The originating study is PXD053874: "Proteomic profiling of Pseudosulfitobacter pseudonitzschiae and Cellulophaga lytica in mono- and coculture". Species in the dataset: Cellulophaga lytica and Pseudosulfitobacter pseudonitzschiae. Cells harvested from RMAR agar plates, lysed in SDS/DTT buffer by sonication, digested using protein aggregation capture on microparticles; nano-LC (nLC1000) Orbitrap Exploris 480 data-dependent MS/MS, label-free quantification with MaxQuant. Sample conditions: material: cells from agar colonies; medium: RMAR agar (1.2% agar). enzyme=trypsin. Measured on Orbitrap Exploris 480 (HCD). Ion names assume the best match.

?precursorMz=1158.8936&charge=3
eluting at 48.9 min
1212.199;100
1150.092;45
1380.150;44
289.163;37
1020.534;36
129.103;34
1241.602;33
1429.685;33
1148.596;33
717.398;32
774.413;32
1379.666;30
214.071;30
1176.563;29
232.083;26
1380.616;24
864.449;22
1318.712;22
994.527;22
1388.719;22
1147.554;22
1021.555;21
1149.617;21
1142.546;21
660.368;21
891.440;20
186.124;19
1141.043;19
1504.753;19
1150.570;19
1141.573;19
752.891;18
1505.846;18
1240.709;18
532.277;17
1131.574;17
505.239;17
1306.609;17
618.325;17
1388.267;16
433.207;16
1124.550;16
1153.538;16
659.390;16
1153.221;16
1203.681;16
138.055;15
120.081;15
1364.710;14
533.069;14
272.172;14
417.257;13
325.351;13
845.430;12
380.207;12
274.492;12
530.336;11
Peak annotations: immonium F 120.081, b2 186.124, y3 289.163, y4 417.257, int. FGDI 433.207, b5 505.239, y5 530.336, b6 618.325, y6 659.390, b7 717.398, y14(2+) 752.891, y7 774.413, b8 864.449, y9 1020.534, b10 1124.550, y10-NH3 1131.574, y21(2+) 1147.554, y10 1148.596, precursor-NH3(3+) 1153.221, y23(2+) 1241.602, y12 1318.712, y14 1504.753
Candidate: GKFGDIVFEMGPVDSDFEGEGLQFVDEIKGGR
Confidence: 99%
Modified residues: none; Chemical formula: C155H232N38O51S; Calculated mass: 3473.6449 Da; Share of listed intensity explained: 37%; Bond coverage: 17 of 31; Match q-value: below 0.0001; Source protein: Elongation factor G (fusA, F0REZ0); Location: 516-547; Taxon: Cellulophaga lytica; Measured neutral mass: 3473.659 Da; Order not shown by the fragments: G1-K2, F3-D5, P12-E18, G19-E20, G21-L22, F24-V25, G30-R32